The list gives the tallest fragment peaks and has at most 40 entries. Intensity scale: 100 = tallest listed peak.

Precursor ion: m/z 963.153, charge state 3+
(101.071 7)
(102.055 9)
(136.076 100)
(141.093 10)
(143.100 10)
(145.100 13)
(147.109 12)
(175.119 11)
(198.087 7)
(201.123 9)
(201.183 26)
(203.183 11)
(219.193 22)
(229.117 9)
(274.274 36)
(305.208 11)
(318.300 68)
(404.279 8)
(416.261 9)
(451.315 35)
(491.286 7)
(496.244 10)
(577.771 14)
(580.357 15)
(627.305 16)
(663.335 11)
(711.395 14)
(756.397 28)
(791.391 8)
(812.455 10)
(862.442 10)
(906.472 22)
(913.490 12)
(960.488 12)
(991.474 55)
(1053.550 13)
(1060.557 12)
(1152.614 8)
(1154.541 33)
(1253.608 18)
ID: (+304.21)-NSSLAEFVQSLSQTMGFPQDQIR 0.90
Elemental formula: C118[13C]7H199N34[15N]O41S | Calculated monoisotopic mass: 2886.4489 Da | Intensity explained: 16% | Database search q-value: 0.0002 | Taxon: Homo sapiens | Precursor neutral mass: 2886.437 Da | Stretches of unproven order: N1-E6, Q9-M15, G16-F17, P18-D20, Q21-I22
Assigned peaks: 175.119 -> y(1) | 416.261 -> y(3) | 756.397 -> y(6) | 960.488 -> y(8) | 906.472 -> b(6) | 1053.550 -> b(7) | 1152.614 -> b(8) | 101.071 -> Imm-Q | 102.055 -> Imm-E

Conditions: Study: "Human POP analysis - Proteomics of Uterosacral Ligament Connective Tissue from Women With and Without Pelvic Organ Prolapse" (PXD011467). Sample from Homo sapiens. The proteins underwent trypsin digestion. What were the spectra measured on? Q Exactive.